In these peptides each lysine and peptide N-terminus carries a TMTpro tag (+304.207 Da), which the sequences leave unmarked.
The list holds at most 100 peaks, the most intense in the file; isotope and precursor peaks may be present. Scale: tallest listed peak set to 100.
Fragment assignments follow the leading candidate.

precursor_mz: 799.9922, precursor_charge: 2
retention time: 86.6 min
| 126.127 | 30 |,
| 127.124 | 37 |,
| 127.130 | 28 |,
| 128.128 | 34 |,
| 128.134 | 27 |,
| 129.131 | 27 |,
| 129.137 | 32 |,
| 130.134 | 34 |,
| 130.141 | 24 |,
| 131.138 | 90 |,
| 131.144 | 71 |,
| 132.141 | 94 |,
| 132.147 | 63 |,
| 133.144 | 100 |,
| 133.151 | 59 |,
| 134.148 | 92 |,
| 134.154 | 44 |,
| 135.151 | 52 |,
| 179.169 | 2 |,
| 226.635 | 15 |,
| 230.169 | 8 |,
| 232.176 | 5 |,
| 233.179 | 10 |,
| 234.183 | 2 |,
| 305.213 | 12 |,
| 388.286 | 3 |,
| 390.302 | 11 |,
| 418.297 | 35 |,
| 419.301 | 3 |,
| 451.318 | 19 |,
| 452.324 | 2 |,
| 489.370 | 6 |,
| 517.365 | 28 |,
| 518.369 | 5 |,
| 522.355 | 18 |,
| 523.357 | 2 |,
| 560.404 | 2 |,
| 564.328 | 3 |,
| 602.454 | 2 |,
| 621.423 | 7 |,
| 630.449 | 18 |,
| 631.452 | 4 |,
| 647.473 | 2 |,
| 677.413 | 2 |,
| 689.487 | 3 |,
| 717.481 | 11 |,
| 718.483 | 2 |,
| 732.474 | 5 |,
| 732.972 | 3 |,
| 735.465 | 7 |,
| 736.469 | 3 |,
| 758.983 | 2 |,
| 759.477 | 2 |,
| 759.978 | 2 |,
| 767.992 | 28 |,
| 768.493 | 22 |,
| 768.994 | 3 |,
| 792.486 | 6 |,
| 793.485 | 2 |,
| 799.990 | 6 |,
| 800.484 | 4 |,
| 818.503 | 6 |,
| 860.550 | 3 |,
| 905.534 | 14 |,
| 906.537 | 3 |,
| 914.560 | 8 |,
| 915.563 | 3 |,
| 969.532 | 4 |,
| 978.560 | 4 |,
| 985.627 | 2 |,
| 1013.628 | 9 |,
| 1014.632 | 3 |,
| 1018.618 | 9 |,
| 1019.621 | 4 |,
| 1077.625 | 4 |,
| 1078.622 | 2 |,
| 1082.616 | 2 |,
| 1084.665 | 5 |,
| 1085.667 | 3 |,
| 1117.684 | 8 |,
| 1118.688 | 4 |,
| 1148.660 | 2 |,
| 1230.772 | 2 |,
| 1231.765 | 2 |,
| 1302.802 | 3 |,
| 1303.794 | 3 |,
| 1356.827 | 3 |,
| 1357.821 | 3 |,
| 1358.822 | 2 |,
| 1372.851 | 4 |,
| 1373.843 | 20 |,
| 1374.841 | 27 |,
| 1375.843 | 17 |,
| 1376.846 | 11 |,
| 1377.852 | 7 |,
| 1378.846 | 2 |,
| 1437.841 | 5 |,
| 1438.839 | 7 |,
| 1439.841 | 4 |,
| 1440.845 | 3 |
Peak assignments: 451.32 [y1] | 522.36 [y2] | 621.42 [y3] | 735.47 [y4] | 969.53 [y6] | 1082.62 [y7] | 418.30 [b1] | 517.37 [b2] | 630.45 [b3] | 717.48 [b4] | 978.56 [b6] | 1077.63 [b7] | 1148.66 [b8] | 818.50 [y5-CH4SO] | 905.53 [y6-CH4SO] | 1018.62 [y7-CH4SO] | 1117.68 [y8-CH4SO] | 914.56 [b6-CH4SO] | 1013.63 [b7-CH4SO] | 1084.67 [b8-CH4SO] | 390.30 [a1] | 489.37 [a2] | 602.45 [a3] | 689.49 [a4] | 767.99 [parent-CH4SO^2+] | 799.99 [parent^2+] | 305.21 [whole tag] | 126.13 [reporter] | 127.12 [reporter] | 127.13 [reporter] | 128.13 [reporter] | 128.13 [reporter] | 129.13 [reporter] | 129.14 [reporter] | 130.13 [reporter] | 130.14 [reporter] | 131.14 [reporter] | 131.14 [reporter] | 132.14 [reporter] | 132.15 [reporter] | 133.14 [reporter] | 133.15 [reporter] | 134.15 [reporter] | 134.15 [reporter] | 135.15 [reporter] | 419.30 [b1 isotope] | 452.32 [y1 isotope] | 518.37 [b2 isotope] | 523.36 [y2 isotope] | 631.45 [b3 isotope] | 718.48 [b4 isotope] | 736.47 [y4 isotope] | 768.49 [parent-CH4SO^2+ isotope] | 768.99 [parent-CH4SO^2+ 2nd isotope] | 906.54 [y6-CH4SO isotope] | 915.56 [b6-CH4SO isotope] | 1014.63 [b7-CH4SO isotope] | 1019.62 [y7-CH4SO isotope] | 1078.62 [b7 isotope] | 1085.67 [b8-CH4SO isotope] | 1118.69 [y8-CH4SO isotope]
Leading candidate: LVLSM[+15.9949]NVAK
Reliability: firm, 99%
Molecular formula: C59[13C]14H129N13[15N]4O19S | Error: -1.5 ppm | Cleavages seen: 8 of 8 | Protein: Nebulin (Neb, A0A571BF58) | Position in protein: 2326-2334 | Taxon: Mus musculus | Measured neutral mass: 1597.970 Da

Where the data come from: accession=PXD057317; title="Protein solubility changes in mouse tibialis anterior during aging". Organism of origin: Mus musculus. Recorded for this sample: material: tibialis anterior muscle; fraction: 30. Digest: trypsin. MS/MS on Orbitrap Exploris 480, fragmentation by HCD.